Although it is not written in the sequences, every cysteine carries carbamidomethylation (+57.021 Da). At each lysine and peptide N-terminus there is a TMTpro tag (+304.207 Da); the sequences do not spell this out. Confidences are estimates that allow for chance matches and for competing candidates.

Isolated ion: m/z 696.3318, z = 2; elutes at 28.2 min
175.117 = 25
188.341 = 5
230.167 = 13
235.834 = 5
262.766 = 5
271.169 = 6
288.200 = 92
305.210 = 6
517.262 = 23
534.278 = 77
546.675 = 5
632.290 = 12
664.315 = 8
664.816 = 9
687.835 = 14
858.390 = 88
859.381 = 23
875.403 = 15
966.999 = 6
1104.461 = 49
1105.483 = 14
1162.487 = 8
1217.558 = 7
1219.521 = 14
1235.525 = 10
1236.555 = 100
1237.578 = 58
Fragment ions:
175.117  y1
271.169  y2-NH3
288.200  y2
305.210  intact tag
517.262  y4
534.278  b3
632.290  y5
687.835  p-NH3(2+)
858.390  y7
875.403  b6
1104.461  b8
1217.558  b9
Interpretation: GGDPEDNDIR
P(correct): 50%
Could also be: GGDPEDNDLR 50%
Observed mass: 1390.649 Da

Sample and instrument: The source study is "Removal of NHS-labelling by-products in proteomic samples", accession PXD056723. The study's record names Homo sapiens and Bos taurus. Experimental condition: strain: Expi293; material: cell line tryptic peptides; treatment: Tris quench. The peptides result from digestion with trypsin. The peptide ions were fragmented by HCD; the mass spectrometer was Orbitrap Ascend.